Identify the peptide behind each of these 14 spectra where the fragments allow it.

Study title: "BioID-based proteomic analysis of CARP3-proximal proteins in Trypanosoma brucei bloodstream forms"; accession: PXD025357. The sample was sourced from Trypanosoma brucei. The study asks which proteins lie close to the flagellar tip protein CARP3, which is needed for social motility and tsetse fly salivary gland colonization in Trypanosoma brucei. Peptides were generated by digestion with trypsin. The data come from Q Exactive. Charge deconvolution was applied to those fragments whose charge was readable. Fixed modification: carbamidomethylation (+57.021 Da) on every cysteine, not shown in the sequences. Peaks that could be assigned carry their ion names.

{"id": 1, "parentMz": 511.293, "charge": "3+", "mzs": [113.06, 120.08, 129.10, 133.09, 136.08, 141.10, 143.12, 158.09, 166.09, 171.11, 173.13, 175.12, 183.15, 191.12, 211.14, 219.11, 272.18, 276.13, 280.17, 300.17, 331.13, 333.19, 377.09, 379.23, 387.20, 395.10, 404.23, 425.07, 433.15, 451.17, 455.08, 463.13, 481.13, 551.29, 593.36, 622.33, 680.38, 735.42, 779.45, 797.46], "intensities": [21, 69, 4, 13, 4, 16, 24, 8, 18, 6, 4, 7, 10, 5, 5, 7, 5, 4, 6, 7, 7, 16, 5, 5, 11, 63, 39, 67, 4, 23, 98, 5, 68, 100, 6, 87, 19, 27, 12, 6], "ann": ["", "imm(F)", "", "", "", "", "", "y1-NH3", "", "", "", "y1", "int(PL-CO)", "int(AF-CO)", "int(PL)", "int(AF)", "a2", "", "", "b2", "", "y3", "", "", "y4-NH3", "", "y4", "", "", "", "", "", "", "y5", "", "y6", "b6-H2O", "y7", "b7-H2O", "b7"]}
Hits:
- LWTPLSVLAFATGR [99%]

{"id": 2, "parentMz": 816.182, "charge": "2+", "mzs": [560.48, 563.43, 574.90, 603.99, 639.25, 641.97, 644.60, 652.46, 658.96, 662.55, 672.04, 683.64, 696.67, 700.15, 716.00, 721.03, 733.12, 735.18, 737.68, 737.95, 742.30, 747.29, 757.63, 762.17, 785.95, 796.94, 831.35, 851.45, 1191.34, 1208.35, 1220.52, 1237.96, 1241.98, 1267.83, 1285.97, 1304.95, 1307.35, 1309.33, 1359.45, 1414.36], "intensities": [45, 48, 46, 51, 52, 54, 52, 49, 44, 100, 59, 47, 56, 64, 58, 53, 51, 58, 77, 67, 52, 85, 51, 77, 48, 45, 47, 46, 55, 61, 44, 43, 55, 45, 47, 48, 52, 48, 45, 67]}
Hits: unassigned

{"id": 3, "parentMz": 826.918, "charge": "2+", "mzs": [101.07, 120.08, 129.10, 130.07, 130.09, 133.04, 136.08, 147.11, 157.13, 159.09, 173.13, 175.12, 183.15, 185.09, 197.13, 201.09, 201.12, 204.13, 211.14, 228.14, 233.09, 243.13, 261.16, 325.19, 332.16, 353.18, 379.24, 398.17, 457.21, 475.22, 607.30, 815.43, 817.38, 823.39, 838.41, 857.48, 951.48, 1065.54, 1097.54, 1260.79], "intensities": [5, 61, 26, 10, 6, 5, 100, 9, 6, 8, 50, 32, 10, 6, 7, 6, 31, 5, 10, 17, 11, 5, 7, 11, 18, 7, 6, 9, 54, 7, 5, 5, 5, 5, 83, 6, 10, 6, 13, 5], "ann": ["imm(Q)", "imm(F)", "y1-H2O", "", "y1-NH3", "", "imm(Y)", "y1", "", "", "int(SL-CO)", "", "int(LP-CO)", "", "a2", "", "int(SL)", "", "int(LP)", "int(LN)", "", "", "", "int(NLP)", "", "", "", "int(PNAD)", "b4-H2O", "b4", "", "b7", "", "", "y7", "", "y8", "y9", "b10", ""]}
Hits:
- [Gln->pyro-Glu]-QLYSLNLPNADFFK [70%]

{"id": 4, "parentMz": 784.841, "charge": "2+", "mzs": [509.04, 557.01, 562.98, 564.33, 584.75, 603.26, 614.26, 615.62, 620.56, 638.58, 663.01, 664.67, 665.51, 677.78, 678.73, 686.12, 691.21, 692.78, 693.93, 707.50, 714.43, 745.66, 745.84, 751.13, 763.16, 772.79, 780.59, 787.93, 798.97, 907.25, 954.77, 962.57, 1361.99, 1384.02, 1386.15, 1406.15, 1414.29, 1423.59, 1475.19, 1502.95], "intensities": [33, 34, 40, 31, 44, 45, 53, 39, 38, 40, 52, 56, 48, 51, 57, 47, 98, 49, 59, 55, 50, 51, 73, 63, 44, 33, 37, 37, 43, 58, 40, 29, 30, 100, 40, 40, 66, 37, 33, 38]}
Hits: unassigned

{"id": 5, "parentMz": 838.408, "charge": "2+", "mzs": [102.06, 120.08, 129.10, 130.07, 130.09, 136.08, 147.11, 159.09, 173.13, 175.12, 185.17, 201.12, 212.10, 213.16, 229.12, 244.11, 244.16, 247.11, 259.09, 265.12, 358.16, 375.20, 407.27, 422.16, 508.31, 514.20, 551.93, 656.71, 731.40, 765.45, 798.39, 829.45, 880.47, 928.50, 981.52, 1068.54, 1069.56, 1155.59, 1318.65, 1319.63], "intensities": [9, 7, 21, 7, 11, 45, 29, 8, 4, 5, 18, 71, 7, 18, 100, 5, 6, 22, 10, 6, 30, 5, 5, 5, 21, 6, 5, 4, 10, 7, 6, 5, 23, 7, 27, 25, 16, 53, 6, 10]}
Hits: unknown

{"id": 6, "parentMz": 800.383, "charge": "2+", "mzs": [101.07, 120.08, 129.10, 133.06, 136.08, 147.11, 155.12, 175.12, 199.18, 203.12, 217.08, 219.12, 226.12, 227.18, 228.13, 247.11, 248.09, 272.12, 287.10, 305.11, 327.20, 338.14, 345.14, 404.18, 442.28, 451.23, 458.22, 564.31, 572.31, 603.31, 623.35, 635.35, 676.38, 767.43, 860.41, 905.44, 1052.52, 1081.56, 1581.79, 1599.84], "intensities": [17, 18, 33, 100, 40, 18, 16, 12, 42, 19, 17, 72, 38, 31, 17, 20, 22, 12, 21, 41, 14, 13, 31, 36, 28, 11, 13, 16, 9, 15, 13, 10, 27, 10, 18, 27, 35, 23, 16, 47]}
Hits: unknown

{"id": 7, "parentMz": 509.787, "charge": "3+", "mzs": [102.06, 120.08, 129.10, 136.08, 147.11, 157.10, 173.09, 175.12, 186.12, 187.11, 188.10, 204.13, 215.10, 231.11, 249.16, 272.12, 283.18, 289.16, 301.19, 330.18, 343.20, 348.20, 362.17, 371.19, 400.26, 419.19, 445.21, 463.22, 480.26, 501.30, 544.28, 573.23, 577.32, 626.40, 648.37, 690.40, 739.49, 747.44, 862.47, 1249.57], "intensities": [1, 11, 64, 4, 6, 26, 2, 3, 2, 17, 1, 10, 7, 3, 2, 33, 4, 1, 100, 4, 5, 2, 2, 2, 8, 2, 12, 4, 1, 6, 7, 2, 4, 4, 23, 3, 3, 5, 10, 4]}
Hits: no confident match

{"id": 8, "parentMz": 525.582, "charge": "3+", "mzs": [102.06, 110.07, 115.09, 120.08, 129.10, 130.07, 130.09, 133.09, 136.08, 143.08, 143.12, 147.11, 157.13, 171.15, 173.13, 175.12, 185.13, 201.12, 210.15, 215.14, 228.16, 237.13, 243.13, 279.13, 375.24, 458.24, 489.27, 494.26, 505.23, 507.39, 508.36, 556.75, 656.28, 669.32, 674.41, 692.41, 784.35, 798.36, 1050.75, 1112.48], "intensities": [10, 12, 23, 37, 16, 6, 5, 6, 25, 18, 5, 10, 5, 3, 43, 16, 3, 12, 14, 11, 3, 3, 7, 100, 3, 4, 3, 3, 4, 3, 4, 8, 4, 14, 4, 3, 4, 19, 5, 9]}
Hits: unknown

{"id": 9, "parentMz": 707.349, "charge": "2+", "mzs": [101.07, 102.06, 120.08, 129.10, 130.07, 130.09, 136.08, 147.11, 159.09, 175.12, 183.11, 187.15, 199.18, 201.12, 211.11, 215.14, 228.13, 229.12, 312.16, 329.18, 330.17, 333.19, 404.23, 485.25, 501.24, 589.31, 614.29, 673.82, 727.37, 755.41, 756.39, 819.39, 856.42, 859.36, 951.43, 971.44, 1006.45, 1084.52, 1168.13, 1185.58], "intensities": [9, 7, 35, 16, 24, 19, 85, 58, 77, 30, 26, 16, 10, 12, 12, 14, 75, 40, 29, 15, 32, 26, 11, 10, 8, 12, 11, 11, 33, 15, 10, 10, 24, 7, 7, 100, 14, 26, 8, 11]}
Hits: none found

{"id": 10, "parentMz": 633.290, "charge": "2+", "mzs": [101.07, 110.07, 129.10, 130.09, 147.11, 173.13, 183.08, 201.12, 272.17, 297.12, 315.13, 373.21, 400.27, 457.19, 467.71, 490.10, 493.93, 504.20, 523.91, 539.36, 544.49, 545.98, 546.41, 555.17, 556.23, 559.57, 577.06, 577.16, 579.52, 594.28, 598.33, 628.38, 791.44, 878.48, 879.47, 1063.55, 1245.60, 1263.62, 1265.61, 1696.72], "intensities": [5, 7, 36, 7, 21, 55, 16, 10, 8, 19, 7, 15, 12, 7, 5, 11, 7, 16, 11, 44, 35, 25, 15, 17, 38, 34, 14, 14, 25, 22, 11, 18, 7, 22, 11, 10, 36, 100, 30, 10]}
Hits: unassigned

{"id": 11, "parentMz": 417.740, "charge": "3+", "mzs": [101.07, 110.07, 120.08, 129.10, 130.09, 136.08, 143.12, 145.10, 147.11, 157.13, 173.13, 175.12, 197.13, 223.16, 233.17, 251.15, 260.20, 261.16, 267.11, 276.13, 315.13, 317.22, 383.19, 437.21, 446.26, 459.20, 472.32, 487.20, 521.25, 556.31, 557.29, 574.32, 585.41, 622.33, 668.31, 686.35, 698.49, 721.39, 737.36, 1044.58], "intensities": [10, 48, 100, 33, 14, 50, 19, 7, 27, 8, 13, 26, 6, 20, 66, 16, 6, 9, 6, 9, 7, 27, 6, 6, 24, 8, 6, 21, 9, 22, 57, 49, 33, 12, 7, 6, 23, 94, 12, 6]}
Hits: unassigned

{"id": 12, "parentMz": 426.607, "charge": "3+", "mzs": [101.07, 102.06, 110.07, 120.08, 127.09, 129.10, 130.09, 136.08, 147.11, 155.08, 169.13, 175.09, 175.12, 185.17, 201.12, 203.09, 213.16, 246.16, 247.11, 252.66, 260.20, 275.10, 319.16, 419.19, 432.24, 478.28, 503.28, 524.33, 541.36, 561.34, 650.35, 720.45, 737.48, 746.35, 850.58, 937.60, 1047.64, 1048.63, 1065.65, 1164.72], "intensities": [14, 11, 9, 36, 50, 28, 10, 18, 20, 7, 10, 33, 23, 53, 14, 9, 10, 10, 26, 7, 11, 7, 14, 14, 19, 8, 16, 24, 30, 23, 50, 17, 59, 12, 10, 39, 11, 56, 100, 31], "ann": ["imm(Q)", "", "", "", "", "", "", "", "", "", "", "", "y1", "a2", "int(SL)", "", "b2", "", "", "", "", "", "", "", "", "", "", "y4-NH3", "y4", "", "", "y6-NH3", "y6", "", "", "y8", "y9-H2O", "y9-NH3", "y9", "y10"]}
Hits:
- LVQSLPVPLRR [98%]

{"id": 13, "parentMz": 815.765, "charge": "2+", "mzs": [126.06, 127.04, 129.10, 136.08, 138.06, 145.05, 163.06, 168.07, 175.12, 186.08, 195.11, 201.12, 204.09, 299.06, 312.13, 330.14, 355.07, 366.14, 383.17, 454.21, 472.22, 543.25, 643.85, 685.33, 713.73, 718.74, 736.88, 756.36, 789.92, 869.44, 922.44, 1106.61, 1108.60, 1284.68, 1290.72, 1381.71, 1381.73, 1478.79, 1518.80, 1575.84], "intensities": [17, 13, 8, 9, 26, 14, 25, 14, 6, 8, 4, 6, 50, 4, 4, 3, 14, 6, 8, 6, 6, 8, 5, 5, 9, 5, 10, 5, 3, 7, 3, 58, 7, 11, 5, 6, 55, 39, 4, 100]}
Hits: no reliable match

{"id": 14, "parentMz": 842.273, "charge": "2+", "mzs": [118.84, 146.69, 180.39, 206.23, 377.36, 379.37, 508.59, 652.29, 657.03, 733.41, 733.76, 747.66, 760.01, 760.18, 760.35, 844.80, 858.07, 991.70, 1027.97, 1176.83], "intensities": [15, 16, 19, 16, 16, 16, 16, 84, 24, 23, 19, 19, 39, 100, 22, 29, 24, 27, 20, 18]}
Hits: not identified